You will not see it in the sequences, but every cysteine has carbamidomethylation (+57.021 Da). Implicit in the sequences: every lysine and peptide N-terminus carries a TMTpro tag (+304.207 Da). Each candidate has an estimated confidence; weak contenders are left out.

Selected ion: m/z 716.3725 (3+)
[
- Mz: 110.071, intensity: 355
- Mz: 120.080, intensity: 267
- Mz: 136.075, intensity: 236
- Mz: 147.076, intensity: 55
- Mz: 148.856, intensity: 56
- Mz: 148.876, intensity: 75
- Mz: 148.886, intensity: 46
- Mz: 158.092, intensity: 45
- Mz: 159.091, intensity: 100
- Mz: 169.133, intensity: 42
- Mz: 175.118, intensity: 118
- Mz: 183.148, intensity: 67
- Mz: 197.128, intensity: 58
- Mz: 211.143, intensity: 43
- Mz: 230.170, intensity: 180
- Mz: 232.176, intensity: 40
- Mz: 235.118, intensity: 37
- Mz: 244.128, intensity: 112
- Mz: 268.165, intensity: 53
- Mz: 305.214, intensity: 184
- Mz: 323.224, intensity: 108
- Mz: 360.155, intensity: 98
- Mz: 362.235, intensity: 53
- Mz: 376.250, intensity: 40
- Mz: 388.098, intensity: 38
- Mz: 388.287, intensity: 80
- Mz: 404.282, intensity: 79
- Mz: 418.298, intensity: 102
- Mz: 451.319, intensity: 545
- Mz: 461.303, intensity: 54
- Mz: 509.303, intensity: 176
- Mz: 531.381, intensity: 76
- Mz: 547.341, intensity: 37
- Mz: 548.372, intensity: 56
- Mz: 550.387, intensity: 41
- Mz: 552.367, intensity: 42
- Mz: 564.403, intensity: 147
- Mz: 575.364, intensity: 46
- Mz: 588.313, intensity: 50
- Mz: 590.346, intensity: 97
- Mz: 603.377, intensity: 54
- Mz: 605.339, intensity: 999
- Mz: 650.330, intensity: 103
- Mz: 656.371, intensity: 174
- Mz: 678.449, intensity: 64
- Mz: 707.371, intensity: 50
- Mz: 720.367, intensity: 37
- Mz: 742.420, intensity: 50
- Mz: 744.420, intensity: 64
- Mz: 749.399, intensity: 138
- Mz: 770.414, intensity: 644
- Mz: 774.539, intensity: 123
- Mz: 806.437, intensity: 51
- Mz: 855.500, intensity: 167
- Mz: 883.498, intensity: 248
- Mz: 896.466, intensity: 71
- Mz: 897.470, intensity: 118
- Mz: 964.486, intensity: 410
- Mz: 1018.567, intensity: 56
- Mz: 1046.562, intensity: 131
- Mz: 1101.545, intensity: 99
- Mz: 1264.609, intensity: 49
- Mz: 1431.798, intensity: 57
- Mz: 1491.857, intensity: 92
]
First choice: GFFNIYHPFDPVAYR
Estimated probability: 99%
Calculated monoisotopic mass: 2146.0961 Da; Error: -0.2 ppm; Share of listed intensity explained: 60%; Cleavages seen: 10 of 14; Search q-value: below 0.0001; Protein match: Triacylglycerol hydrolase DDHD2 (Ddhd2, Q80Y98); Location: 521-535; Stretches of unproven order: P8-F9, P11-Y14
Annotated peaks:
110.07  immonium H
120.08  immonium F
136.08  immonium Y
158.09  y1-NH3
169.13  int PV-CO
175.12  y1
197.13  int PV
235.12  int HP
268.17  int PVA
305.21  tag ion
360.16  int PFD
362.24  b1
509.30  b2
588.31  y5-NH3
605.34  y5
656.37  b3
720.37  y6
742.42  a4
770.41  b4
855.50  a5
883.50  b5
896.47  b13-H2O(2+)
964.49  y8
1018.57  a6
1046.56  b6
1101.55  y9
1264.61  y10

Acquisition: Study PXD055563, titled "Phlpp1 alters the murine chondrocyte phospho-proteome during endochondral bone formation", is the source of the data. The sample material stems from Mus musculus. Sample conditions: material: chondrocytes; extract: total protein (unenriched); fraction: 09. The proteins were cleaved with trypsin. The mass spectrometer was Orbitrap Fusion Lumos.